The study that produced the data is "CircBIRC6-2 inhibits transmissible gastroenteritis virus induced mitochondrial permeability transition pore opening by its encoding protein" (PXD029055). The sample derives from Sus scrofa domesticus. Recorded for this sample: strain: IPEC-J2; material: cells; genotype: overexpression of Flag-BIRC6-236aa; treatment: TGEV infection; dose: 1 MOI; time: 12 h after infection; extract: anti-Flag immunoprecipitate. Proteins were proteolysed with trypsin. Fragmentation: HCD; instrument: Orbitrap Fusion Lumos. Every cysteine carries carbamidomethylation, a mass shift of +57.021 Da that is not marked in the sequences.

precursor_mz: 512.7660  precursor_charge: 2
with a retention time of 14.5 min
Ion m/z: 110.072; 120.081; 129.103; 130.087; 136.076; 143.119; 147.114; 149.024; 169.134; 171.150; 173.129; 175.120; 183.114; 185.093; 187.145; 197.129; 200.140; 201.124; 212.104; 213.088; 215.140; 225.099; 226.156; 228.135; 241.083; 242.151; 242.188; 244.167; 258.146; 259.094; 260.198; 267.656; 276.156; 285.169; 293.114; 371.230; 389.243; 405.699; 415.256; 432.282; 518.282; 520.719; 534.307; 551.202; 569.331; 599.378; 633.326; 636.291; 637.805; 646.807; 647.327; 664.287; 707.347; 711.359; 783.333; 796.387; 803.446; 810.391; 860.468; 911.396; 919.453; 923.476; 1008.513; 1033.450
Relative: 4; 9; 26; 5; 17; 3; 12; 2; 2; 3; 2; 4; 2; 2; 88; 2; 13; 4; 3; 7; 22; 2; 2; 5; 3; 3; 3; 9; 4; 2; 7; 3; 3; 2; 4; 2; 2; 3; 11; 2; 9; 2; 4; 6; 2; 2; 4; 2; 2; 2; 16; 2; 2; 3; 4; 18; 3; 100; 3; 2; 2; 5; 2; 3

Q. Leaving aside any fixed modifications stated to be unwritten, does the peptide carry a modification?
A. No, there is none to report.

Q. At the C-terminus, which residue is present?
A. Lysine (K).

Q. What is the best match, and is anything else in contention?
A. TLYEEELK
Posterior probability: 0.99

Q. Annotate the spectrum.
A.
- y1-H2O, 129.103
- y1-NH3, 130.087
- immonium Y, 136.076
- y1, 147.114
- a2, 187.145
- b2-H2O, 197.129
- b2, 215.140
- internal EE-H2O, 241.083
- y2-H2O, 242.188
- internal EE, 259.094
- y2, 260.198
- internal YE, 293.114
- y3-H2O, 371.230
- y3, 389.243
- y6++, 405.699
- y4, 518.282
- internal YEEE, 551.202
- b5, 636.291
- y5, 647.327
- y6, 810.391
- y7, 923.476

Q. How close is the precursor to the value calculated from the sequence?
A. Theoretical m/z 512.7635; mass error +4.9 ppm.

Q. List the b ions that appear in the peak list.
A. b2 and b5.

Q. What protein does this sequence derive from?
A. Keratin, type II cytoskeletal 7 (A0A8D0WWS4), residues 230 to 237 (other genes whose proteins hold it: 6).

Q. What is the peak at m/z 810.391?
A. You are looking at y6 at m/z 810.391, which corresponds to the last 6 residues (YEEELK), charge 1+.